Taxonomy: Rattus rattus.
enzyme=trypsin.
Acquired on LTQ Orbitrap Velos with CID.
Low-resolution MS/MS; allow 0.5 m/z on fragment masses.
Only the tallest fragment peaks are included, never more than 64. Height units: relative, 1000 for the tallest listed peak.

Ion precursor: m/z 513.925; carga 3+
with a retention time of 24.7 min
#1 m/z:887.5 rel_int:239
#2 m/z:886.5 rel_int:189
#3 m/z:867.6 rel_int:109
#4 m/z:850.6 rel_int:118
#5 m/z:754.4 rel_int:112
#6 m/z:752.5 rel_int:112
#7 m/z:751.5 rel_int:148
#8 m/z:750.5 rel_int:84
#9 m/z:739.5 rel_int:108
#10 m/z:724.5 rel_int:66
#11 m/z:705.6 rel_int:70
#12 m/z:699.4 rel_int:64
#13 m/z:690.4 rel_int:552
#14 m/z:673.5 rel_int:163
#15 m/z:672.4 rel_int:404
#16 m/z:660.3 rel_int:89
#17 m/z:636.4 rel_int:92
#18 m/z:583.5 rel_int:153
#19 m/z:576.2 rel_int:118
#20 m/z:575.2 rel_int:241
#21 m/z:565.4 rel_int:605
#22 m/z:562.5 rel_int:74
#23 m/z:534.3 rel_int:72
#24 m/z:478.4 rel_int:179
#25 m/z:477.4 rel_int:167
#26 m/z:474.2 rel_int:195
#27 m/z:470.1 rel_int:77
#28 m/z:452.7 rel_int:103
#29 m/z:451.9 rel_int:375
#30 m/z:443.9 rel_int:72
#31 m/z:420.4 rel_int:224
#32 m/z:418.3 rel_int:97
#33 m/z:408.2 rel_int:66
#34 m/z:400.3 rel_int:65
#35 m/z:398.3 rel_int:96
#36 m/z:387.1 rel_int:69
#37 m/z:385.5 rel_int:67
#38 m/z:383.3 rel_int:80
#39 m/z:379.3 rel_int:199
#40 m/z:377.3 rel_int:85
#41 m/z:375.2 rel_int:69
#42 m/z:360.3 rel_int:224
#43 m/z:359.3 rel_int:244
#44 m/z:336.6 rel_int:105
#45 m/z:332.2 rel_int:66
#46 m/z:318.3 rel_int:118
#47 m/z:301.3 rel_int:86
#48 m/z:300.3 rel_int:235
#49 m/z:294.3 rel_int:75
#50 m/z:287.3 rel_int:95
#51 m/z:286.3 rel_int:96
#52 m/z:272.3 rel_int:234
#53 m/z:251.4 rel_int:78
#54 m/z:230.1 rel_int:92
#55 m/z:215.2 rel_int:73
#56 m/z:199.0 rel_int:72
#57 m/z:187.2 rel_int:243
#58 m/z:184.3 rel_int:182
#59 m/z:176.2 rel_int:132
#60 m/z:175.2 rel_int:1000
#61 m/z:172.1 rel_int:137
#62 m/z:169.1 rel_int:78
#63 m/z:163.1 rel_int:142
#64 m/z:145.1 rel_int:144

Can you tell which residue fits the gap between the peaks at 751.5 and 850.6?
The peaks are 99.1 apart, matching valine (V) with residue mass 99.1.

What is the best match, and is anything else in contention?
(+304.21)-M(+15.99)IADVDTDSPR (confidence 99%)

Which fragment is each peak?
175.2 y1, 565.4 b2, 690.4 y6, 359.3 y3, 575.2 y5, 272.3 y2, 474.2 y4, 751.5 b4, 576.2 y5 13C, 850.6 b5, 452.7 y8^2, 636.4 b3, 443.9 y8-H2O^2

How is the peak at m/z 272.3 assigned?
That peak, m/z 272.3, is y2: the last 2 residues (PR), charge 1+.

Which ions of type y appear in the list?
y1, y2, y3, y4, y5, y6 and y8.

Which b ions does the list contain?
b2, b3, b4 and b5.

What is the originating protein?
Apoptosis regulator BAX (Bax, Q63690, Rattus norvegicus), residues 79 to 89 (other genes whose proteins hold it: 1).